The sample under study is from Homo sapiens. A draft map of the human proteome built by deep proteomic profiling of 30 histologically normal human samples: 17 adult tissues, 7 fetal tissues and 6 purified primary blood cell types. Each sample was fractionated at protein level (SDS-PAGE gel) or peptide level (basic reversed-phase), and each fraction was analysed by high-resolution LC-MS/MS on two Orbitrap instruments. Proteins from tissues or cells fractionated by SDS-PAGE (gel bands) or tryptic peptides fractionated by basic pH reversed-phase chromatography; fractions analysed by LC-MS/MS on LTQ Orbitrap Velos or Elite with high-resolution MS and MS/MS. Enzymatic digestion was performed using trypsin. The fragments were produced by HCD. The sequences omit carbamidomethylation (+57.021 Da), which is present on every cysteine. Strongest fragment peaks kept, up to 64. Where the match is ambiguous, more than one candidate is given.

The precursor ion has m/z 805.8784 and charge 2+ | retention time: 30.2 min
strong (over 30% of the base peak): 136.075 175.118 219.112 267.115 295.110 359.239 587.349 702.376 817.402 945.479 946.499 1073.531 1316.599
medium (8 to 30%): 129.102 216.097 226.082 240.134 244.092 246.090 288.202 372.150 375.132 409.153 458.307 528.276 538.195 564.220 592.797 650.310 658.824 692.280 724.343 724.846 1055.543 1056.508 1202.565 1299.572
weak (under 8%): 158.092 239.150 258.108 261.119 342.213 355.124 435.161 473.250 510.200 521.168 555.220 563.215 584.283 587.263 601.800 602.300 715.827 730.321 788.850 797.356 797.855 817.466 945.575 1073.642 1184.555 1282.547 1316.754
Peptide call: YMNEQKDDEVAIR
P(correct): 99%
Modifications: none
Chemical formula: C67H107N19O25S
Monoisotopic mass: 1609.7406 Da
Organism: Homo sapiens
Order not shown by the fragments: none
What each peak is: 136.075 (imm(Y)); 158.092 (y1-17); 175.118 (y1); 216.097 (NE-28 internal); 226.082 (NE-18 internal); 244.092 (NE internal); 246.090 (MN internal); 258.108 (EQ internal); 267.115 (a2); 288.202 (y2); 295.110 (b2); 342.213 (y3-17); 359.239 (y3); 372.150 (NEQ internal); 375.132 (MNE internal); 409.153 (b3); 458.307 (y4); 473.250 (y8^2); 510.200 (a4); 521.168 (b4-17); 528.276 (y9-18^2); 538.195 (b4); 587.349 (y5); 592.797 (y10-18^2); 601.800 (y10^2); 602.300 (y10^2+i); 650.310 (y11-17^2); 658.824 (y11^2); 702.376 (y6); 715.827 (y12-17^2); 724.343 (y12^2); 724.846 (y12^2+i); 797.356 (prec-17^2); 797.855 (prec-17^2+i); 817.402 (y7); 1055.543 (y9-18)